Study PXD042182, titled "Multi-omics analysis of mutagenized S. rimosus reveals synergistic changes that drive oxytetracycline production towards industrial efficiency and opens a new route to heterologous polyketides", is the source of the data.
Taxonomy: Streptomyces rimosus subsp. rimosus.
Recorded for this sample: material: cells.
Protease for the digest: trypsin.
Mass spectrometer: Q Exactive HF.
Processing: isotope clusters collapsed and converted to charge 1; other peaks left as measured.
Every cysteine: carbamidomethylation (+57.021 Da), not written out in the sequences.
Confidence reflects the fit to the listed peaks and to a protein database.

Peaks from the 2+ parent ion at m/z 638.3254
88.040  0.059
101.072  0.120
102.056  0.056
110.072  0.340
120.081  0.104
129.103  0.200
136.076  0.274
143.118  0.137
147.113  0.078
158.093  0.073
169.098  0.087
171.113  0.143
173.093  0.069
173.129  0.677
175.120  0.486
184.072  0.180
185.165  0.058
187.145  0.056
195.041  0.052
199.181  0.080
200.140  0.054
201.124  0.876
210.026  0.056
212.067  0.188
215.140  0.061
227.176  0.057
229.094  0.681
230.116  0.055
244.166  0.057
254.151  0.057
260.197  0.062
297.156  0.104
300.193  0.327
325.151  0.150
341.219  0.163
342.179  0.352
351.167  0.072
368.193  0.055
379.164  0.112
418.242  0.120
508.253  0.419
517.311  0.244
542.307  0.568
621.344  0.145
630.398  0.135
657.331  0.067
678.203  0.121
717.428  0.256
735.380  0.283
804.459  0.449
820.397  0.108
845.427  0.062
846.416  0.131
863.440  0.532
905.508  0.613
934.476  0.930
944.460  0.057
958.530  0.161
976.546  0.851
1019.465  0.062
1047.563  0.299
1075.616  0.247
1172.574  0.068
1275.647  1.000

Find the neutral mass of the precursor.
1274.636 Da, found by subtracting 1.00728 from the m/z and multiplying the difference by 2.

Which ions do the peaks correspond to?
1275.647 is prec, 934.476 is y8, 229.094 is b2, 863.440 is y7, 175.120 is y1, 508.253 is y4, 342.179 is b3, 1047.563 is y9, 735.380 is y6, 212.067 is b2-NH3, 325.151 is b3-NH3, 846.416 is y7-NH3, 101.072 is immonium Q, 120.081 is immonium F, 158.093 is y1-NH3, 845.427 is y7-H2O, 102.056 is immonium E, 368.193 is y6^2

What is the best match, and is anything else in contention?
NNLAQNIGFER
Match probability: 99%

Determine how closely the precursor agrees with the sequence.
The mass error is -0.4 ppm, as the calculated m/z is 638.3257.